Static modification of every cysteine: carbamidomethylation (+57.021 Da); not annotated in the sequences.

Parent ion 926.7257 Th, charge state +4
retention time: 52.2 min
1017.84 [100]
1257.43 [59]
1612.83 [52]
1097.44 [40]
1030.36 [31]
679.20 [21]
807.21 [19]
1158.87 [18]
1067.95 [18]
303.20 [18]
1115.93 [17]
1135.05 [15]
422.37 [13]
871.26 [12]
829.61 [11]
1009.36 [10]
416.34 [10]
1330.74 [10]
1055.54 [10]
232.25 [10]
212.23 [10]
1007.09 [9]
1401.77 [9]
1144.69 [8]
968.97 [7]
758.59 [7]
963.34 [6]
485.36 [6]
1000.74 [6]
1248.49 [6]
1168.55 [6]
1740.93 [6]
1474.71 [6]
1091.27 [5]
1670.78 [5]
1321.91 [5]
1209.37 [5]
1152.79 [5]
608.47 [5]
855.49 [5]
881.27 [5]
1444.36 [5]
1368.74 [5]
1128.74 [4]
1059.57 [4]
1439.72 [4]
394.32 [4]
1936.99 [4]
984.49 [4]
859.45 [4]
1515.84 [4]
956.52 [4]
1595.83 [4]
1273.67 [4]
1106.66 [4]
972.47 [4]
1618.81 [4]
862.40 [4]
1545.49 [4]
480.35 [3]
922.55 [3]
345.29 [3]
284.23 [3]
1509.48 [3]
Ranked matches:
- ACALSIAESCKPGEPVPPVKPNAGEESVANLDKLR 99%
PTMs: only the fixed ones | Chemical formula: C158H263N45O53S2 | Intensity explained: 68% | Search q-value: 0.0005 | Organism: Pogona vitticeps | Precursor neutral mass: 3702.874 Da
Matched peaks: 232.25 is b2, 303.20 is b3, 416.34 is y3, 485.36 is b5-H2O, 679.20 is y19+++, 807.21 is y15++, 829.61 is y7, 871.26 is y16++, 881.27 is y25+++, 968.97 is y18++, 1009.36 is y19-NH3++, 1017.84 is y19++, 1030.36 is y29+++, 1067.95 is y30+++, 1106.66 is y21-H2O++, 1115.93 is y21++, 1135.05 is y32+++, 1144.69 is y10, 1257.43 is y24++, 1273.67 is y11, 1330.74 is y12, 1401.77 is y13, 1474.71 is b14, 1509.48 is y28++, 1515.84 is y14, 1595.83 is y15-NH3, 1612.83 is y15, 1670.78 is b16, 1740.93 is y16, 1936.99 is y18

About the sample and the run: The material is from Pogona vitticeps. The peptides come from proteins digested with trypsin. The experiment used Orbitrap Fusion Lumos as its mass spectrometer. Fragment tolerance: 0.5 m/z.